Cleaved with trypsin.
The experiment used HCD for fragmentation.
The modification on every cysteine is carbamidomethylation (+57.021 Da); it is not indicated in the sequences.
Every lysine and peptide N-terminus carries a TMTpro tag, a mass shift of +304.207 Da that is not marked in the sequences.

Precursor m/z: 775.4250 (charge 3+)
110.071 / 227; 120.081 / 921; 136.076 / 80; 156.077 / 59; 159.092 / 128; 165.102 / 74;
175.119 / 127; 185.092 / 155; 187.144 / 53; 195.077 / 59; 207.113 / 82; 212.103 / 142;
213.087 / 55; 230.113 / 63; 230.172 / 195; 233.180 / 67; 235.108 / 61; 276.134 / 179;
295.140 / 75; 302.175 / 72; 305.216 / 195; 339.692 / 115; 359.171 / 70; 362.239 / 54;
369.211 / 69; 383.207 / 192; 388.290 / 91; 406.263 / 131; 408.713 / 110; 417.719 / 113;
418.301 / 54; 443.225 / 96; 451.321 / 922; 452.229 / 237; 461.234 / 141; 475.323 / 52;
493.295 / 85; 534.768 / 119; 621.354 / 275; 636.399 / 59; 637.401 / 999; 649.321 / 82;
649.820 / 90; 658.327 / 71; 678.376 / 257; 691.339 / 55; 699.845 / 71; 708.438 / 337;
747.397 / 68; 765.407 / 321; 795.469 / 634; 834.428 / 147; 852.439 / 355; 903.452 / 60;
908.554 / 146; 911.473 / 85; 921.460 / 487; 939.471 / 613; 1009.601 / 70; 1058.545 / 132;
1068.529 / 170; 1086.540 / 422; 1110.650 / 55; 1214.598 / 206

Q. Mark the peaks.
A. 120.081 [imm(F)]; 159.092 [imm(W)]; 207.113 [internal-SF-28]; 212.103 [internal-QT-18]; 230.113 [internal-QT]; 235.108 [internal-SF]; 276.134 [internal-FQ]; 305.216 [cleaved tag]; 406.263 [b(1)]; 451.321 [y(1)]; 493.295 [b(2)]; 621.354 [b(3)]; 637.401 [y(2)]; 678.376 [b(4)]; 708.438 [y(3)]; 747.397 [b(5)-18]; 765.407 [b(5)]; 795.469 [y(4)]; 834.428 [b(6)-18]; 852.439 [b(6)]; 908.554 [y(5)]; 911.473 [a(7)]; 921.460 [b(7)-18]; 939.471 [b(7)]; 1009.601 [y(6)]; 1058.545 [a(8)]; 1068.529 [b(8)-18]; 1086.540 [b(8)]; 1110.650 [y(7)]; 1214.598 [b(9)]

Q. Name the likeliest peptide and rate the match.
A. TSQGSSSFQTTLSAWK - 90%

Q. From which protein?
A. Centromere protein I (CENPI, Q92674), residues 16 to 31.

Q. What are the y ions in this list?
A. y1, y2, y3, y4, y5, y6 and y7.